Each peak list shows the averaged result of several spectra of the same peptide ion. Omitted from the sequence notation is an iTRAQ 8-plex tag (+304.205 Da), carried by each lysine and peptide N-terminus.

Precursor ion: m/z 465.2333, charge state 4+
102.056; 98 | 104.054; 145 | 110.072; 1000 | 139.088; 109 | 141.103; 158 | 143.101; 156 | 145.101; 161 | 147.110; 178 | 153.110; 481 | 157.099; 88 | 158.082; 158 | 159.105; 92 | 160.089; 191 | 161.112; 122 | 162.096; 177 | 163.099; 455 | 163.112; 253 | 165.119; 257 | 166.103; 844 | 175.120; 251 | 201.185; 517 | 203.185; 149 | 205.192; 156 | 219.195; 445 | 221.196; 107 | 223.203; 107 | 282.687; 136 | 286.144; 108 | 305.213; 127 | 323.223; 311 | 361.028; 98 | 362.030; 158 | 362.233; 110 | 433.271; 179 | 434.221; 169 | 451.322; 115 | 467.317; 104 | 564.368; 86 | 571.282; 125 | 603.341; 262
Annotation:
175.120  y1
434.221  y3
571.282  y4
286.144  y4²⁺
102.056  imm(E)
104.054  imm(M)
110.072  imm(H)
305.213  tag ion
Leading candidate: RHAQEEMTHMQR [strong]
Modified residues: only the fixed ones | Calculated monoisotopic mass: 1856.9041 Da | Explained intensity: 23% | Cleavages seen: 3 of 11 | Residues whose order the peaks leave open: R1-T8, M10-Q11

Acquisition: Source species: Escherichia coli. Ion dissociation was performed by HCD.